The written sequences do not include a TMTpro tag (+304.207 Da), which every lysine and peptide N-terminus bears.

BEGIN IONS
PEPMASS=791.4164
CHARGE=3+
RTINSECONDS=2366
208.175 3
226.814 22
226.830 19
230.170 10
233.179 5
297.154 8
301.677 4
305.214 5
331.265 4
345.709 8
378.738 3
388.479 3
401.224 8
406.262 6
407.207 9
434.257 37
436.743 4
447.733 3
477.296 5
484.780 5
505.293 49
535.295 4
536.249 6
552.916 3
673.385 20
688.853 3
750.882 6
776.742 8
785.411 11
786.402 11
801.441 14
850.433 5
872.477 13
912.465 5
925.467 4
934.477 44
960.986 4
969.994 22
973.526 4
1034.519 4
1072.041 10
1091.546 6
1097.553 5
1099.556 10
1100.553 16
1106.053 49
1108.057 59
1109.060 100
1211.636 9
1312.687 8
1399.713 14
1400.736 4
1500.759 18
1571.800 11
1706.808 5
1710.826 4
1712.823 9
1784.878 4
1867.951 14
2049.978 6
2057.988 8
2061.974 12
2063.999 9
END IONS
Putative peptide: EAPAQATSTGGEKEMTR
Confidence: 0.99
Not ruled out: none close
Mods: only the fixed ones; Molecular formula: C86[13C]14H168N24[15N]4O35S; Monoisotopic mass: 2371.2299 Da; Precursor error: -1.1 ppm; Matched intensity: 47%; Bonds covered: 12 of 16; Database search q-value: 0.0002; Protein: carbonic anhydrase (Bd1735, Q6MMA1); Organism: Bdellovibrio bacteriovorus; Order not shown by the fragments: P3-A4, G10-E12, M15-T16
Peak identities:
mz,ion
407.207,y3 +MTR
536.249,y4 +E
484.780,y5++ +K
1211.636,y8 +GGE
1312.687,y9 +T
1399.713,y10 +S
1500.759,y11 +T
750.882,y11++
1571.800,y12 +A
786.402,y12++
850.433,y13++ +Q
1867.951,y15 +PA
934.477,y15++
969.994,y16++ +A
434.257,b1 +E
505.293,b2 +A
673.385,b4 +PA
801.441,b5 +Q
872.477,b6 +A
973.526,b7 +T
1099.556,b16++
925.467,y15-H2O++
960.986,y16-H2O++
406.262,a1
477.296,a2
785.411,prec-H2O+++
297.154,int. PAQ
305.214,intact tag

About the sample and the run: The sample was prepared from Bdellovibrio bacteriovorus HD100. The sample: strain: HD100 and K-12 MG1655; material: cell pellet; genotype: wild type; medium: Ca/HEPES buffer. Digestion: trypsin. The peptides were measured on Orbitrap Fusion Lumos.